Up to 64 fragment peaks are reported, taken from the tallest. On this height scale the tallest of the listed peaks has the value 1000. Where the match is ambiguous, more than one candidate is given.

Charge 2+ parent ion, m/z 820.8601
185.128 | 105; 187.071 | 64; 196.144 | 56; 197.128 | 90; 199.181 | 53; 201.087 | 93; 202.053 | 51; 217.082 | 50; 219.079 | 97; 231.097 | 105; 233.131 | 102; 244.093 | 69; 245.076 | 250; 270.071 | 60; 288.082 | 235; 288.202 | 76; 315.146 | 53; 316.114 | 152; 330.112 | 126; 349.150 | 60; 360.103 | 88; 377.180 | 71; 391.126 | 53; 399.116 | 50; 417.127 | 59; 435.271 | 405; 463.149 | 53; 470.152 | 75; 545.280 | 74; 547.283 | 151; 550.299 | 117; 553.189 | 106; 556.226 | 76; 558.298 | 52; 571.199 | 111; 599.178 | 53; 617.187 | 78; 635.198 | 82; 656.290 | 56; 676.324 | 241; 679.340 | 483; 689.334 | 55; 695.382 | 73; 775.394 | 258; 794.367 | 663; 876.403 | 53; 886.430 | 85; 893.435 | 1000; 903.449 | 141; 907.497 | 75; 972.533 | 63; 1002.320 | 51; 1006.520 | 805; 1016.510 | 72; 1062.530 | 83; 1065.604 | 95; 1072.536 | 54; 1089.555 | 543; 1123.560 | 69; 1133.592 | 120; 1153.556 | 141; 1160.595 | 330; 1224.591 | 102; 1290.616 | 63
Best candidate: GDDEAM[Oxidation]IVDEDFLR
P(correct): 99%
Precursor error: +1.3 ppm; Intensity explained: 66%; Bond coverage: 10 of 13; Source protein: Lysine--tRNA ligase (lysS, Q8KCM7); Neutral mass: 1639.706 Da; Residues the ladder does not order: G1-D3, L13-R14
Marked peaks:
- 288.20: y2
- 435.27: y3
- 550.30: y4
- 679.34: y5
- 794.37: y6
- 893.44: y7
- 1006.52: y8
- 1153.56: y9
- 1224.59: y10
- 288.08: b3
- 417.13: b4
- 635.20: b6
- 876.40: y7-NH3
- 1089.56: y9-CH4SO
- 1160.60: y10-CH4SO
- 270.07: b3-H2O
- 399.12: b4-H2O
- 470.15: b5-H2O
- 571.20: b6-CH4SO
- 617.19: b6-H2O
- 201.09: internal EA
- 217.08: internal DE-CO
- 219.08: internal AM[Oxidation]
- 245.08: internal DE
- 316.11: internal DEA
- 360.10: internal DDE
- 463.15: internal DEAM[Oxidation]
Probably co-isolated: GADVM[Oxidation]LRPLSDGSGWQVEAVSDR [z=3] - b3 244.09, y3 377.18, y5 547.28, y6 676.32, y7 775.39, y8 903.45

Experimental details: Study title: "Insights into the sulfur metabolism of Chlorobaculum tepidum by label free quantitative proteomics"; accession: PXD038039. Organism: Chlorobaculum tepidum TLS. Experimental condition: material: whole cell lysate; time: 20 hours post incubation. Digestion: trypsin. Fragmentation method: HCD.